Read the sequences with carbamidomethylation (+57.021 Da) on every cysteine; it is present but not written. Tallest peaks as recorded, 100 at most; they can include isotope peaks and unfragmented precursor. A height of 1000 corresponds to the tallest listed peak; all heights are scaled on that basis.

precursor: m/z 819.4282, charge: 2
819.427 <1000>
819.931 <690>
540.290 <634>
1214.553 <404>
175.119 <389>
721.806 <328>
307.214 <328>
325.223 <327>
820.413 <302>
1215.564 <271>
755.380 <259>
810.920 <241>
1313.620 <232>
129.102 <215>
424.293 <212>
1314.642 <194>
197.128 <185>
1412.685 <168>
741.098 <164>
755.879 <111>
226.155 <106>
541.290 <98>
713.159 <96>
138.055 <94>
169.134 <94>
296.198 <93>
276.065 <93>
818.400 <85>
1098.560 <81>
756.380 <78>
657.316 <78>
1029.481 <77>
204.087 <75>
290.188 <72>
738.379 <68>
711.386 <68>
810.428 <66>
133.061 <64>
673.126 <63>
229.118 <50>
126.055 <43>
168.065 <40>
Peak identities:
  175.12 y1 +R
  540.29 y4 +HLD
  1029.48 y8
  1214.55 y10 +GQ
  1313.62 y11 +V
  657.32 y11++
  1412.69 y12 +V
  755.38 y13++ +P
  226.16 b2 +KP
  325.22 b3 +V
  424.29 b4 +V
  1098.56 b10
  307.21 b3-H2O
  810.43 parent-H2O++
  810.92 parent-NH3++
  819.43 parent++
  169.13 int PV-CO
  197.13 int PV
  229.12 int ID
  296.20 int PVV
  541.29 y4 isotope
  755.88 y13++ isotope
  756.38 y13++ 2nd isotope
  819.93 parent++ isotope
  1215.56 y10 isotope
Suggested sequence: KPVVGQCTIDHLDR (very high)
Matched intensity: 75%
Cleavages seen: 7 of 13
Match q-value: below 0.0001
Protein match: Myoferlin (Myof, Q69ZN7)
Position in protein: 1373-1386
Taxon: Mus musculus
Neutral mass: 1636.842 Da
Order taken from the database: G5-Q6, C7-D10, H11-D13

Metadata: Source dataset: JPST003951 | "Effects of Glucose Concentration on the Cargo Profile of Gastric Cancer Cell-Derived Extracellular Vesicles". Source species: Mus musculus. Conditions of this sample: strain: GAN-KP gastric cancer cells; material: extracellular vesicles from conditioned medium. The digest was prepared with trypsin. Measured on Q Exactive.